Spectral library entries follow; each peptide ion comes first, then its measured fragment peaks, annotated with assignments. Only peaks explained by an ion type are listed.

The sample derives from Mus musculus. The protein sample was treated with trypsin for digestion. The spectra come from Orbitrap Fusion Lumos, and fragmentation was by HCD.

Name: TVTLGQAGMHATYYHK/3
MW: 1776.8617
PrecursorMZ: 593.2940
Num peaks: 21
110.071 16 imm. H
129.102 17 y1-H2O
130.086 6 y1-NH3
136.076 71 imm. Y
147.113 14 y1
173.128 100 a2
201.123 35 b2
284.175 6 y2
302.171 10 b3
589.773 8 y10^2+
673.309 8 y12-H2O^2+
682.313 29 y12^2+
738.856 13 y13^2+
780.375 7 y14-H2O^2+
780.875 10 y14-NH3^2+
782.383 10 y6
789.380 41 y14^2+
919.445 9 y7
1107.501 10 y9
1178.544 10 y10
1363.609 6 y12
ID confidence: secure